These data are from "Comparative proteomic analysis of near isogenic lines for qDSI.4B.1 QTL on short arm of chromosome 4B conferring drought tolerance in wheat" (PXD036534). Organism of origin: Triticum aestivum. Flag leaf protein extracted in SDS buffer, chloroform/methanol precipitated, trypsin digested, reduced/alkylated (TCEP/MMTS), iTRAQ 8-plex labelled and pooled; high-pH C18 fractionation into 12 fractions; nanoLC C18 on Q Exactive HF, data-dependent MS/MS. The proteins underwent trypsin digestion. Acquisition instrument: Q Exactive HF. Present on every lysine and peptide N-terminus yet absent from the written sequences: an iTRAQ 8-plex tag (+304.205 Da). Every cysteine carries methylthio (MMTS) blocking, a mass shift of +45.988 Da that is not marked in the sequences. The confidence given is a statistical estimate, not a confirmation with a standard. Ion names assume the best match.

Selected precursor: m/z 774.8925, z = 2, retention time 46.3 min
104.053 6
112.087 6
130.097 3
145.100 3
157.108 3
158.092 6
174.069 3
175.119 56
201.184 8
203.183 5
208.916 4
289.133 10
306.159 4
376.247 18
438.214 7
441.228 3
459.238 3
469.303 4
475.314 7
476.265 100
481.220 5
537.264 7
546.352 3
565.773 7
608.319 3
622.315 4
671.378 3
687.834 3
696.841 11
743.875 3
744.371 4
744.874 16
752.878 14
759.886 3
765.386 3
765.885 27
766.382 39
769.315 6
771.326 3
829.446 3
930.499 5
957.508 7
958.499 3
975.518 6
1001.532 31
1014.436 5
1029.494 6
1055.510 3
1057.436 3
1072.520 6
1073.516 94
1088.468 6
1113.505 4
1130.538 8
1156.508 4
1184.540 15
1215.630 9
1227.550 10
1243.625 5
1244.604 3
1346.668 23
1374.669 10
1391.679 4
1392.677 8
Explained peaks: y1 175.119 | y2 306.159 | y4 476.265 | b1 376.247 | b2 475.314 | b3 546.352 | b8 1073.516 | b9 1130.538 | b10 1243.625 | b11 1374.669 | y1-18 157.108 | y1-17 158.092 | y2-17 289.133 | y4-17 459.238 | y10-17 1057.436 | y11-17 1156.508 | b8-18 1055.510 | a10 1215.630 | a11 1346.668 | prec-18^2+ 765.885 | prec-17^2+ 766.382 | imm(M) 104.053 | imm(R-17) 112.087
Best hit: AVAMSATDGLMR, carrying a sodium ion in place of a proton (+21.982 Da) at an undetermined site, strong, 90%